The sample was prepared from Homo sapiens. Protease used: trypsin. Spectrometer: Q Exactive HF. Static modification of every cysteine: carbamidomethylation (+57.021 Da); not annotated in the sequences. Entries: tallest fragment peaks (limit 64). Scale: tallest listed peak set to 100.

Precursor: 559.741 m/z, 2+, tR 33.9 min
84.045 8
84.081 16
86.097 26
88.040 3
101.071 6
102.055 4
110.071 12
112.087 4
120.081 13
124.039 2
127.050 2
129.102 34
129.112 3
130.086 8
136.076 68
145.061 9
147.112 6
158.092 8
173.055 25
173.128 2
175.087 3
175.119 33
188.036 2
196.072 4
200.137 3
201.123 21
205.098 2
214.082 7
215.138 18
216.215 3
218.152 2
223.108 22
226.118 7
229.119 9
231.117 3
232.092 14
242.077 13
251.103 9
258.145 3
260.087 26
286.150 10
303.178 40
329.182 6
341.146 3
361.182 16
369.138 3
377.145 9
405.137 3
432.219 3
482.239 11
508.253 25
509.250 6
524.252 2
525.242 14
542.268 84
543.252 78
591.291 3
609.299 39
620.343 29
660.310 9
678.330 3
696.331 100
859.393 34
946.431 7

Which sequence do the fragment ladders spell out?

For the precursor at m/z 559.741 in charge state 2+, the neutral mass is 1117.467 Da.

Series: y; read from: C-terminus; start: water plus a proton (19.018):
y1 175.119: +156.101 = R
y? 361.182: +186.063 = perhaps W, or A + D, or E + G (order unknown)
y? 508.253: +147.071 = F
y? 609.299: +101.046 = T
y? 696.331: +87.032 = S
y? 859.393: +163.062 = Y
y? 946.431: +87.038 = S
From the final y ion to the whole peptide (MH+): 172.04 = perhaps D + G (order unknown)

Start at 1.007 (a proton) and follow the b series from the N-terminus:
b2 173.055: +172.048 = perhaps D + G (order unknown)
b3 260.087: +87.032 = S

From these steps alone: (172.048 Da)SYSTF(186.063 Da)R.

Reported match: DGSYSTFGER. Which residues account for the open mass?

DG accounts for the 172.048 gap (calc. 172.048).
GE accounts for the 186.063 gap (calc. 186.064).
Total: 1117.468 Da calculated, 1117.467 Da from the precursor.

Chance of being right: 0.99
Matched peaks: {"175.119": "y(1)", "361.182": "y(3)", "508.253": "y(4)", "609.299": "y(5)", "696.331": "y(6)", "859.393": "y(7)", "946.431": "y(8)", "173.055": "b(2)", "260.087": "b(3)", "158.092": "y(1)-NH3", "286.150": "y(2)-H2O", "591.291": "y(5)-H2O", "242.077": "b(3)-H2O", "405.137": "b(4)-H2O", "88.040": "a(1)", "145.061": "a(2)", "232.092": "a(3)", "205.098": "internal-FG", "223.108": "internal-SY-CO", "251.103": "internal-SY", "84.045": "imm. E-H2O", "102.055": "imm. E", "112.087": "imm. R-NH3", "120.081": "imm. F", "129.112": "imm. R", "136.076": "imm. Y"}